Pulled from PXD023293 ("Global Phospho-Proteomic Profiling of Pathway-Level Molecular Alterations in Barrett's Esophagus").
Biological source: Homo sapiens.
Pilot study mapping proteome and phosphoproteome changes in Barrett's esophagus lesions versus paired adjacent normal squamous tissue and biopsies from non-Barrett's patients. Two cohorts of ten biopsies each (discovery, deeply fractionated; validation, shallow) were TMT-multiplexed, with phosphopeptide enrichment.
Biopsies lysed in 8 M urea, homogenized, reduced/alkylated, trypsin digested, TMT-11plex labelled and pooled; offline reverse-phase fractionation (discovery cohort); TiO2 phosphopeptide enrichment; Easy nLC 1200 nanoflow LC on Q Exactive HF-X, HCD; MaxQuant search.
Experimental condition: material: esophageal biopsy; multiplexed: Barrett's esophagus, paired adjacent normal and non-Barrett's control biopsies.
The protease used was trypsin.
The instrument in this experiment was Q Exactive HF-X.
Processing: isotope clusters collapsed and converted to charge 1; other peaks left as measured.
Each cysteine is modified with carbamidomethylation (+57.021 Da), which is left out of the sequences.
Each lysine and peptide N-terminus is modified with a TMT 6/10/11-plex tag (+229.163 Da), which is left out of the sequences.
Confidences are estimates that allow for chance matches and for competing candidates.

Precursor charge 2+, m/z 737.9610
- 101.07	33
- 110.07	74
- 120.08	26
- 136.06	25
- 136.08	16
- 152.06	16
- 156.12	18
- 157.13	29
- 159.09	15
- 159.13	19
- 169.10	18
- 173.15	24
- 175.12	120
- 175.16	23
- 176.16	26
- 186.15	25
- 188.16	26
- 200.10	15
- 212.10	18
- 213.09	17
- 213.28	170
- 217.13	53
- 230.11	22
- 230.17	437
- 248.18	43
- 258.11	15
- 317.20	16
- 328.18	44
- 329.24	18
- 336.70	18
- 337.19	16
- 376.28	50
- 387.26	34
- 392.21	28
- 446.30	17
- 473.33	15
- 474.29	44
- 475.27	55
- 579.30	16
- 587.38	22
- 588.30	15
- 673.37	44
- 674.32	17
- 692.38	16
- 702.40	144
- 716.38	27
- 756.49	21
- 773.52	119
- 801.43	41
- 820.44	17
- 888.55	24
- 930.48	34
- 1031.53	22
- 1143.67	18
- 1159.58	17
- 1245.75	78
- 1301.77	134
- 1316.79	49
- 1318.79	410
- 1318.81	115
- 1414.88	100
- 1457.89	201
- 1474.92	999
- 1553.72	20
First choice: PFLDIQKR [highly likely, 90%]
Theoretical neutral mass: 1473.9073 Da | Error: +0.1 ppm | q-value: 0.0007 | Measured neutral mass: 1473.907 Da
Labelled peaks: 101.07 (immonium Q), 120.08 (immonium F), 175.12 (y1), 230.17 (cleaved tag), 387.26 (y4^2), 446.30 (a2), 474.29 (b2), 587.38 (b3), 702.40 (b4), 756.49 (y4-17), 773.52 (y4), 888.55 (y5), 1474.92 (p)